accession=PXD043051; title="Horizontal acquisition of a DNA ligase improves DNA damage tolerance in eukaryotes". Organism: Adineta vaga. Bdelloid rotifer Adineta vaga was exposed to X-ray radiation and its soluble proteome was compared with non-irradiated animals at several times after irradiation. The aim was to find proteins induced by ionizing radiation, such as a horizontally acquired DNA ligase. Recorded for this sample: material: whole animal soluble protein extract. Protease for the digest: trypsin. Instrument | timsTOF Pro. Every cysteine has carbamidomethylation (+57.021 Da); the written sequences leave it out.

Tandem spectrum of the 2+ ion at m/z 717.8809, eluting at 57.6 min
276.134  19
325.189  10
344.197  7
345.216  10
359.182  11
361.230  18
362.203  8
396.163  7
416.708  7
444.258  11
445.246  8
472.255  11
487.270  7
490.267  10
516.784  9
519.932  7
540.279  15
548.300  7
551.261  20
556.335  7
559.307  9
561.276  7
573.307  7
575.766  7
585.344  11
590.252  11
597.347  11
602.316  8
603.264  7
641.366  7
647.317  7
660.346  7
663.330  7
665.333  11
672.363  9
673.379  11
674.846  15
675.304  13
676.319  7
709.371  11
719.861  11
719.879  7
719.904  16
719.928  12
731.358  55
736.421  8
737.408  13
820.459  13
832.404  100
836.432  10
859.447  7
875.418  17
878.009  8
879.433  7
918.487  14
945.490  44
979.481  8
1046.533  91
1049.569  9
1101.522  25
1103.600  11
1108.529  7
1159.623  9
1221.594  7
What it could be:
* GAFITITGDDVTPK: 0.99
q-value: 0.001
Neutral mass: 1433.747 Da
Interpreted peaks: 276.13 b3, 345.22 y3, 416.71 y8(2+), 472.26 b5-H2O, 490.27 b5, 559.31 y5, 585.34 b6-H2O, 709.37 parent-NH3(2+), 731.36 y7, 832.40 y8, 945.49 y9, 1046.53 y10, 1159.62 y11